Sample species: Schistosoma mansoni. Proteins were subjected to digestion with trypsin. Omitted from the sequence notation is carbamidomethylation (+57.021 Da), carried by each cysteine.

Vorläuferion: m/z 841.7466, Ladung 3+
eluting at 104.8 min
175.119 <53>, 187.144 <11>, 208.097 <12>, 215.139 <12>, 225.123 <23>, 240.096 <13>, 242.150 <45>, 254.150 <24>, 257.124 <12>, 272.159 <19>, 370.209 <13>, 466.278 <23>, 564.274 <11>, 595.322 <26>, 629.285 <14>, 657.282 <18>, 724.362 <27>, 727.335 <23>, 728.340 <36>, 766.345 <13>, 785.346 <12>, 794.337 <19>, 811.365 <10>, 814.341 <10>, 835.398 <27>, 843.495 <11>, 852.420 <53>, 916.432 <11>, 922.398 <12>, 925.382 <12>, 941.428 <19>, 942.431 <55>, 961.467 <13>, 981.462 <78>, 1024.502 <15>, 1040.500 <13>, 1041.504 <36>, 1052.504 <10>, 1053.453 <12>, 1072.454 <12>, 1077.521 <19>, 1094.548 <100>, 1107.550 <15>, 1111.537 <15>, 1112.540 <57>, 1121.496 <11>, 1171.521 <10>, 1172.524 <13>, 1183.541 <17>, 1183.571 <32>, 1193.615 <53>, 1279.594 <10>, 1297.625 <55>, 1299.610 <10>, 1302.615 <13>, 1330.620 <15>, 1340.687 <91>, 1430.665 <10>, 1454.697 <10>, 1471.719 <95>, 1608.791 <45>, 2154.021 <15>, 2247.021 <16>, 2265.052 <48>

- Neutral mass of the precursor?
  Take the m/z, subtract 1.00728, multiply what remains by 3, and you get 2522.218 Da.

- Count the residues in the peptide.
  The peptide has 19 residues.

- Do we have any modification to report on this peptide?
  None to report.

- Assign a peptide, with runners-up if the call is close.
  LQQFFNHHMFVLEQEEYKR
Posterior probability: 99%
Other candidates: n/a

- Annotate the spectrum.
  - 1094.548: y8
- 1471.719: y11
- 1340.687: y10
- 981.462: y7
- 175.119: y1
- 852.420: y6
- 1193.615: y9
- 2265.052: y17-NH3
- 242.150: b2
- 1608.791: y12
- 724.362: y5
- 835.398: y6-NH3
- 595.322: y4
- 225.123: b2-NH3
- 466.278: y3
- 1077.521: y16 2+
- 1183.541: b9
- 2154.021: y16
- 1330.620: b10
- 1302.615: a10
- 370.209: b3
- 257.124: int(QQ)
- 1454.697: y11-NH3
- 1052.504: b8
Looks chimeric with: GITINAAVVDYSTSNR/2 at m/z 840.93, with b3 272.159, y5 564.274, y6 727.335, y8 941.428, y9 1040.500, y10 1111.537